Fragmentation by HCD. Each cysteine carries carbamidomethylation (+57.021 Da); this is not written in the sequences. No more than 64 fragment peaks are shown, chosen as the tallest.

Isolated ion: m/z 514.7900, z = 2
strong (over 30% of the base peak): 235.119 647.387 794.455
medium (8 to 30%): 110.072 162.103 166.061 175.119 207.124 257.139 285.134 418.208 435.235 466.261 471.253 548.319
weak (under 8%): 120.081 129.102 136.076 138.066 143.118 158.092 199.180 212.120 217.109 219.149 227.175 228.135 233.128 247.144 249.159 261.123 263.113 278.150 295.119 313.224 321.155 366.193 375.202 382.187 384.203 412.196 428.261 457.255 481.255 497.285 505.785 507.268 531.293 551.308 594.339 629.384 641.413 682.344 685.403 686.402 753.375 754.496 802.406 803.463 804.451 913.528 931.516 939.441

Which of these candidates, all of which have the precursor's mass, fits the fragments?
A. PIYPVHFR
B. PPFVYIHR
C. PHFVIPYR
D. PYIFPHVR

C

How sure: 99%
Explained peaks:
y6: 794.455
b2: 235.119
y5: 647.387
immonium H: 110.072
y7++: 466.261
y3-NH3: 418.208
y3: 435.235
y4: 548.319
a2: 207.124
int(HF): 285.134
y1: 175.119
int(HF-CO): 257.139
b3: 382.187
y7: 931.516
int(PY-CO): 233.128
int(HFVI): 497.285
int(PY): 261.123
int(HFV): 384.203
int(FV): 247.144
b4: 481.255
y2-NH3: 321.155
int(FV-CO): 219.149
y4-NH3: 531.293
b2-H2O: 217.109
y1-NH3: 158.092
immonium F: 120.081
b5: 594.339
prec-H2O++: 505.785
immonium Y: 136.076